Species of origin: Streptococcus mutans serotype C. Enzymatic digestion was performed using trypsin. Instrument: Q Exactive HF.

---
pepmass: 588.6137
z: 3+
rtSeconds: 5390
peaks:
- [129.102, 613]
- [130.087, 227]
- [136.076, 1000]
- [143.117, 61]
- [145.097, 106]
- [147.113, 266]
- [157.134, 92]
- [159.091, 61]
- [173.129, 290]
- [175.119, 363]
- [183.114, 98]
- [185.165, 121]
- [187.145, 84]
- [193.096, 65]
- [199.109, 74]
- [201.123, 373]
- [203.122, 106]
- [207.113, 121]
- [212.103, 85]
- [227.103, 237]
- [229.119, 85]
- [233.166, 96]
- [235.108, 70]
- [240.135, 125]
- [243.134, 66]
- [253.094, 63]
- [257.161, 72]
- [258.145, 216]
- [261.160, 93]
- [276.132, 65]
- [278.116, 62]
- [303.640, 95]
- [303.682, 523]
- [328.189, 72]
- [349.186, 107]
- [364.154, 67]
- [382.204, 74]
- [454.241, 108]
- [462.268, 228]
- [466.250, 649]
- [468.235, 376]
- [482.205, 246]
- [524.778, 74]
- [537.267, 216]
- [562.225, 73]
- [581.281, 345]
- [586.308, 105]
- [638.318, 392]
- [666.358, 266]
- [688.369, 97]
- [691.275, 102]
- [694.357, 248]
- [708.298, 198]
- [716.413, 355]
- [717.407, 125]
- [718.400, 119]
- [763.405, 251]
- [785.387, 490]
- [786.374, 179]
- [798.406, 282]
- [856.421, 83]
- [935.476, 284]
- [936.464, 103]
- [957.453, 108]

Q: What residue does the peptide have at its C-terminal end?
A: Lysine (K)

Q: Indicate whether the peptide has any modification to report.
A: None to report.

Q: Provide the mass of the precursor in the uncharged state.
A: Subtract 1.00728 from the m/z and multiply the result by 3: 1762.819 Da.

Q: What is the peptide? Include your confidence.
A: FGYNPEVTAFTDFQK - confident, 99%

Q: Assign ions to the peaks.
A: 129.102 -> y1-H2O, 130.087 -> y1-NH3, 136.076 -> Y immonium, 147.113 -> y1, 257.161 -> y2-H2O, 258.145 -> y2-NH3, 364.154 -> internal FTD, 482.205 -> b4, 537.267 -> y4, 562.225 -> b5-NH3, 638.318 -> y5, 691.275 -> b6-NH3, 708.298 -> b6, 785.387 -> y6, 856.421 -> y7

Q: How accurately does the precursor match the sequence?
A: theoretical_mz=588.6140; error=-0.6 ppm.